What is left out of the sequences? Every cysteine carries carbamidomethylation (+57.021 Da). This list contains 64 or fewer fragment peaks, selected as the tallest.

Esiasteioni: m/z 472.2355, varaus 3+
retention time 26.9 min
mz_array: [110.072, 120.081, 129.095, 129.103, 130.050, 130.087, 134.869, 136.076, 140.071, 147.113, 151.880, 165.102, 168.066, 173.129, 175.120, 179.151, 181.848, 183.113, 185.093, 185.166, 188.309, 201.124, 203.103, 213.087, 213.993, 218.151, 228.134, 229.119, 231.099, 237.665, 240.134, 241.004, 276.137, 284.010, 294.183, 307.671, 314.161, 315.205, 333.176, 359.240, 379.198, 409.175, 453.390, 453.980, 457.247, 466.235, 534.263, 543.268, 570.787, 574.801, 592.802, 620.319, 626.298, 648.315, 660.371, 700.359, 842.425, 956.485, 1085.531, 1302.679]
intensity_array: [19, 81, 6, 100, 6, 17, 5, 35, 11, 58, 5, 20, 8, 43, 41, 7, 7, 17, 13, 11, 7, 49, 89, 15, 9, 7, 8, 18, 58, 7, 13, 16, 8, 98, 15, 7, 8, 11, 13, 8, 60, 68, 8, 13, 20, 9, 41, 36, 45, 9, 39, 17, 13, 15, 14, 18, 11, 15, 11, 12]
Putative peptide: TEVEENQKYFK - 99%
Mods: none; Elemental formula: C63H95N15O22; Explained intensity: 45%; Precursor neutral mass: 1413.685 Da; Residues the ladder does not order: T1-E2, E5-K8
Fragment annotation:
F immonium: 120.081
y1-H2O: 129.103
y1-NH3: 130.087
Y immonium: 136.076
y1: 147.113
a2: 203.103
b2-H2O: 213.087
b2: 231.099
y2: 294.183
y3: 457.247
parent-H2O+++: 466.235
y8-H2O++: 534.263
y8++: 543.268
y9++: 592.802
y10-H2O++: 648.315
y7: 956.485
y8: 1085.531

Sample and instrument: The sample comes from Homo sapiens. The protease here was trypsin. The spectra were recorded with HCD fragmentation.